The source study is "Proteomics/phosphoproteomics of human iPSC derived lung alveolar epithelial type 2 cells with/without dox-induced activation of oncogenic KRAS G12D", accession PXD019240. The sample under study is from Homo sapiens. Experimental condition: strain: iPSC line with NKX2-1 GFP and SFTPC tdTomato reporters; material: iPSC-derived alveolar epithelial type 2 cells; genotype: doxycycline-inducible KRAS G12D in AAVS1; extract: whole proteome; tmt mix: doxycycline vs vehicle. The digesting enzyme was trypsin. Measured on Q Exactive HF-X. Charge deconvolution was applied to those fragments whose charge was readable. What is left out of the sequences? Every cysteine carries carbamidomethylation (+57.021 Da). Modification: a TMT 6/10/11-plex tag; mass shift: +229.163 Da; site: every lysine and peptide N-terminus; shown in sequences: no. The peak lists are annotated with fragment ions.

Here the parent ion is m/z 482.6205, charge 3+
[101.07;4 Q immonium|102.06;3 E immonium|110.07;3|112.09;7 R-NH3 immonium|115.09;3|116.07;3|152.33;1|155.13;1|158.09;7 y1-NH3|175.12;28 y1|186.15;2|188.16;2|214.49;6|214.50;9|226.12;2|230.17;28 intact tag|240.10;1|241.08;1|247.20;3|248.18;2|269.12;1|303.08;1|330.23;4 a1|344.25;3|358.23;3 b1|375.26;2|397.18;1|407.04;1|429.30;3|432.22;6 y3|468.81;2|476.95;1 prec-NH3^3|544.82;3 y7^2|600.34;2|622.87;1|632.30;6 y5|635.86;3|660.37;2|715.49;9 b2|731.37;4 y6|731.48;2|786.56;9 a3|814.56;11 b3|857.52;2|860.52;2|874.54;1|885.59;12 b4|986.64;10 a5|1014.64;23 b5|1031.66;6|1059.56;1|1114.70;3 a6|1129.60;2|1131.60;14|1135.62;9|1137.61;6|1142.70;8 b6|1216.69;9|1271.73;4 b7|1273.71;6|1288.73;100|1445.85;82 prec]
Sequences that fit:
1. QKVAEQER	very strong, 99%
PTMs: only the fixed ones | Precursor error: -0.5 ppm | Backbone bonds with an ion: 7 of 7 | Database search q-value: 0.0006 | From protein: Nuclear mitotic apparatus protein 1 (NUMA1, Q14980) | Protein positions: 1414-1421 | Residues the ladder does not order: none